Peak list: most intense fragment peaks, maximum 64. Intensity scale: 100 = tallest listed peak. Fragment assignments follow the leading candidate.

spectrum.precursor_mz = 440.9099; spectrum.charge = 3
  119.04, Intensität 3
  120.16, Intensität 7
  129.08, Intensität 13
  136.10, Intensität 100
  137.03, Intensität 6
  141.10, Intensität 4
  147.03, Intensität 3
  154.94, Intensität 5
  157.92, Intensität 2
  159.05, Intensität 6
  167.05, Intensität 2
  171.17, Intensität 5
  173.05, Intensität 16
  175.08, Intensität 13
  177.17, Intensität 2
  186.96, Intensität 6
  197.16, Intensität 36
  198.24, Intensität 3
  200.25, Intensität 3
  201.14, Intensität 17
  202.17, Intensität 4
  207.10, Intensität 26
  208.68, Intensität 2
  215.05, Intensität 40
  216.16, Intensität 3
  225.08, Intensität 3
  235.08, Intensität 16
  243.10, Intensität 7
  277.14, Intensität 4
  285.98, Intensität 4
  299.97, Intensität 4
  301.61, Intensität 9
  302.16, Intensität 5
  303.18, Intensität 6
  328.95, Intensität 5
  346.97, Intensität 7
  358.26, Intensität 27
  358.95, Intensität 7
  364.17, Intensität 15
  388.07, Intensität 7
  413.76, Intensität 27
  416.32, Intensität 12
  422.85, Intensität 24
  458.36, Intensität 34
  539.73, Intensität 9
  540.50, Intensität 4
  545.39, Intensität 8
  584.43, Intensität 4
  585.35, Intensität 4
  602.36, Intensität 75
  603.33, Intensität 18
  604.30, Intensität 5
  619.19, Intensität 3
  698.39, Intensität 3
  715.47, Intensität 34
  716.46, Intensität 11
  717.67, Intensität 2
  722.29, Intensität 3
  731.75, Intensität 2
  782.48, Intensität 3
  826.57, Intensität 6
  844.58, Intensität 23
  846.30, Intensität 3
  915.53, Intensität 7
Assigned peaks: Imm-Y 136.10; y1 175.08; y3++ 208.68; a2 215.05; b2 243.10; y5++ 301.61; y2 303.18; y6++ 358.26; y7-H2O++ 413.76; y3 416.32; y7++ 422.85; y8++ 458.36; y9++ 539.73; y4 545.39; y5 602.36; y5 13C 603.33; y6 715.47; y6 13C 716.46; y7 844.58; y8 915.53
Candidate sequences: {"ELYAEIGELKR": "99%"}
Mods: none
Calculated mass: 1319.7085 Da
Mass error: -0.5 ppm
Explained intensity: 63%
Bonds covered: 9 of 10
Precursor neutral mass: 1319.708 Da

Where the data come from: Sample origin: Arabidopsis thaliana. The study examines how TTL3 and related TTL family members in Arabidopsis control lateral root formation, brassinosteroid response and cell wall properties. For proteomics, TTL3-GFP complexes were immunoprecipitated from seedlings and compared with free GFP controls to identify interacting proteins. Sample details: material: seedlings (2-week-old); extract: anti-GFP immunoprecipitate. Protease used: trypsin. Acquired on Orbitrap Fusion. Fragment masses are of low resolution, good to about 0.5 m/z.